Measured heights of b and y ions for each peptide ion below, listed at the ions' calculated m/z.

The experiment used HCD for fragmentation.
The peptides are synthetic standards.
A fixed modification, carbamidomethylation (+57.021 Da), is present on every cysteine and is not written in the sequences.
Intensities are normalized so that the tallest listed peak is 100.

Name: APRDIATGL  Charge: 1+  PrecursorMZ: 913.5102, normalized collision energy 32
169.097 | 10 (b2)
290.171 | 7 (y3)
325.198 | 60 (b3)
440.225 | 100 (b4)
553.309 | 20 (b5)
589.319 | 7 (y6)
624.346 | 27 (b6)
725.394 | 20 (b7)
745.420 | 83 (y7)
782.416 | 30 (b8)
842.473 | 27 (y8)

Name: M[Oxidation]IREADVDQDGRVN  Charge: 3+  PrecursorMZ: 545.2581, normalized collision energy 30
133.061 | 18 (y1)
232.129 | 5 (y2)
309.157 | 2 (b5++)
344.672 | 6 (y6++)
366.671 | 22 (b6++)
388.230 | 3 (y3)
416.205 | 6 (b7++)
445.252 | 45 (y4)
473.719 | 11 (b8++)
560.279 | 70 (y5)
617.308 | 11 (b5)
687.324 | 4 (y12++)
688.337 | 34 (y6)
701.823 | 8 (b12++)
732.334 | 100 (b6)
803.364 | 29 (y7)
831.403 | 31 (b7)
902.433 | 3 (y8)
946.430 | 21 (b8)

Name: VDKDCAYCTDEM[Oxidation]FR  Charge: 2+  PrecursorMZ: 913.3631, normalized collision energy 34
175.119 | 77 (y1)
215.103 | 18 (b2)
322.187 | 44 (y2)
343.198 | 8 (b3)
458.225 | 100 (b4)
469.223 | 18 (y3)
598.265 | 51 (y4)
618.255 | 26 (b5)
689.292 | 33 (b6)
713.292 | 23 (y5)
806.315 | 26 (y12++)
814.340 | 38 (y6)
852.356 | 18 (b7)
863.829 | 8 (y13++)
974.371 | 79 (y7)
1137.434 | 79 (y8)
1208.471 | 33 (y9)
1228.461 | 5 (b10)
1368.502 | 38 (y10)
1483.529 | 28 (y11)